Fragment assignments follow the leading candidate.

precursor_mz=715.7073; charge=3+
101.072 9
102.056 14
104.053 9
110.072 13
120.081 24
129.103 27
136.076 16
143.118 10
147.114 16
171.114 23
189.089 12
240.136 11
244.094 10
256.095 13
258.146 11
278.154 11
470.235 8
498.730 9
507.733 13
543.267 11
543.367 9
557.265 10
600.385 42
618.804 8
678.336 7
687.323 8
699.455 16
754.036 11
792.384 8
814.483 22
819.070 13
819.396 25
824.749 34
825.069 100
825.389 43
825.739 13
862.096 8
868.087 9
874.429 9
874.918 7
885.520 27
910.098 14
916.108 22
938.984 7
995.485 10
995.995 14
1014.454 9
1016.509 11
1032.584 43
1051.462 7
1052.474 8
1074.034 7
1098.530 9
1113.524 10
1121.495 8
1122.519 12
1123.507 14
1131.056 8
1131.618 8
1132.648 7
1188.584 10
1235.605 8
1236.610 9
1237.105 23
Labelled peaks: 1032.58 is y10 | 600.39 is y6 | 885.52 is y9 | 120.08 is immonium F | 814.48 is y8 | 699.46 is y7 | 102.06 is immonium E | 507.73 is b9++ | 557.27 is b10++ | 1113.52 is b10 | 1014.45 is b9 | 543.37 is y5 | 101.07 is a1 | 498.73 is b9-H2O++
Peptide call: QGKEEQADQVFADVGALLAR (prob. 0.90)
Modified residues: none | Chemical formula: C92H149N27O32 | Calculated monoisotopic mass: 2144.0862 Da | Mass error: +6.5 ppm | Explained intensity: 26% | Bond coverage: 7 of 19 | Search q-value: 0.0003 | Protein: Tetratricopeptide repeat protein (C3Y92_10360, A0A4P6HLN1) | Neutral mass: 2144.100 Da | Residues whose order the peaks leave open: Q1-Q9, A16-R20

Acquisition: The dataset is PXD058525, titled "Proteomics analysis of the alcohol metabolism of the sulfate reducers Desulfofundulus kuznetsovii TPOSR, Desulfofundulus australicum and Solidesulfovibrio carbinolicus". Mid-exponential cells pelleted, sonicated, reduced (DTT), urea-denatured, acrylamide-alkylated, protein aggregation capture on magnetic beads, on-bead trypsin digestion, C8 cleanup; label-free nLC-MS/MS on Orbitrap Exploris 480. Peptides were generated by digestion with trypsin. MS2 spectra: HCD, acquired on Orbitrap Exploris 480.